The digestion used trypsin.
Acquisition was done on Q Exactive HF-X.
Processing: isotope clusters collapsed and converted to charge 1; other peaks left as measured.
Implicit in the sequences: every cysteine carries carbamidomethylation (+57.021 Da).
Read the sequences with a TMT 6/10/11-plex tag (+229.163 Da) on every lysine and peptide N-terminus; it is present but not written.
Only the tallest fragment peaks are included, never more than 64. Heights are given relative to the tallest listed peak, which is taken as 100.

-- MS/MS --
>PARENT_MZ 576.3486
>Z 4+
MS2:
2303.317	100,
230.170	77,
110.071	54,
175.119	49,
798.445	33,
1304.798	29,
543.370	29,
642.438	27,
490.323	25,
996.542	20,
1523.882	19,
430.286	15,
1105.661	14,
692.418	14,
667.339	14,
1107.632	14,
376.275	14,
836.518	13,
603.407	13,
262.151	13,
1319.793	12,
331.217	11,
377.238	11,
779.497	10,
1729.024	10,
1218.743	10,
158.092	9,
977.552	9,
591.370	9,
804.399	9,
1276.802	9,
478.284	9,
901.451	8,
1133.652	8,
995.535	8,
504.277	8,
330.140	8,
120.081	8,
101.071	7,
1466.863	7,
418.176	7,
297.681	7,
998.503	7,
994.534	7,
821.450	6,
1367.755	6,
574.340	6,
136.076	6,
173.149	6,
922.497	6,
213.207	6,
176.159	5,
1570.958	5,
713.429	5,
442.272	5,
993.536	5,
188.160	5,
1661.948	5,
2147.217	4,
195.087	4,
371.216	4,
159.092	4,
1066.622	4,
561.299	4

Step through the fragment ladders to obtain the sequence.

Neutral mass 2301.365 Da (precursor m/z 576.3486, 4+).

y series, C-terminal residue first, counted from water plus a proton (19.018):
y1 376.275: +357.257 = K(+229.16)
y(n) 1105.661: +729.386 = an open gap
y(n) 1218.743: +113.082 = L/I
y(n) 1319.793: +101.050 = T
y(n) 1466.863: +147.070 = F
y(n) 1523.882: +57.019 = G
Last y ion to whole peptide (MH+): 778.49 = an open gap

From the N-terminus, the b series, with one proton (1.007) as its origin:
b1 331.217: +330.210 = T with the terminal +229.16
b2 430.286: +99.069 = V
b3 543.370: +113.084 = L/I
b4 642.438: +99.068 = V
b5 779.497: +137.059 = H
b6 836.518: +57.021 = G

So far the sequence reads TVLVHGFTL[729.386]K, with masses in place of the unread parts. Each L may be isoleucine.

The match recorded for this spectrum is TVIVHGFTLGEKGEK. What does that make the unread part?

GEK(tmt)GE weighs 729.386, for the gap of 729.386.
Total: 2301.367 Da calculated, 2301.365 Da from the precursor.

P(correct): 99%
Peak assignments:
110.071,imm. H
120.081,imm. F
230.170,cleaved tag
331.217,b1
376.275,y1
430.286,b2
543.370,b3
642.438,b4
779.497,b5
836.518,b6
1066.622,b8-H2O
1105.661,y6
1218.743,y7
1319.793,y8
1466.863,y9
1523.882,y10